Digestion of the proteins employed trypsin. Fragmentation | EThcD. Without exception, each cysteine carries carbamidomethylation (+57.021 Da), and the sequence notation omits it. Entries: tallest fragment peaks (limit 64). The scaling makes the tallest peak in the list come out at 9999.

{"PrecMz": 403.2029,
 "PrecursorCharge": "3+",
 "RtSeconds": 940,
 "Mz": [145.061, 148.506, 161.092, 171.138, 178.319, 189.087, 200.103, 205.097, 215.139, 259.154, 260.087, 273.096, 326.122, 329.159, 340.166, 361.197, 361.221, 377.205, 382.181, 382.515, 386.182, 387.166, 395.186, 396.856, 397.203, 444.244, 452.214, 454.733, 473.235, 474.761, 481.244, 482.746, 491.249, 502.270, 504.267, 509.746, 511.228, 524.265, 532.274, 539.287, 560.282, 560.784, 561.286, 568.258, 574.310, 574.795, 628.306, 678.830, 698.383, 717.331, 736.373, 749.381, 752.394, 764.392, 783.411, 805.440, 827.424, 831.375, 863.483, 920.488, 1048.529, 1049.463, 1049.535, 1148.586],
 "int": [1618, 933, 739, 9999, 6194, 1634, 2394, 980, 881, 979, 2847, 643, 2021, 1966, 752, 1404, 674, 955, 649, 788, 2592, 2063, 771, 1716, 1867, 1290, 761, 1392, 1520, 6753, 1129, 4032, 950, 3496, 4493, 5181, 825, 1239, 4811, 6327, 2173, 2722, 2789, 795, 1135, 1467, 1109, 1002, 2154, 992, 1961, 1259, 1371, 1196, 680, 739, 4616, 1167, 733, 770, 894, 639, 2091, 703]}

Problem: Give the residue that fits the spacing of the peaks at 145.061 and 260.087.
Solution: Between the peaks lies a gap of 115.026, matching aspartate (D), for which the residue mass is 115.027.

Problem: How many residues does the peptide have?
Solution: Number of residues: 11.

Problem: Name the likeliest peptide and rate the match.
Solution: SGDPVKPEHLE
Reliability: 99%

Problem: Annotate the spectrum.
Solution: 145.061: b2+, 260.087: b3+, 382.181: z3+, 397.203: precursor-H2O+++, 473.235: c5+, 474.761: y8++, 482.746: c9++, 511.228: z4+, 524.265: z9++, 532.274: y9++, 539.287: c10++, 560.784: y10++, 561.286: y10++ 13C, 698.383: c7+, 736.373: z6+, 752.394: y6+, 827.424: c8+, 1048.529: z9+H+

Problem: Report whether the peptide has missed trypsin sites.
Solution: The peptide contains none.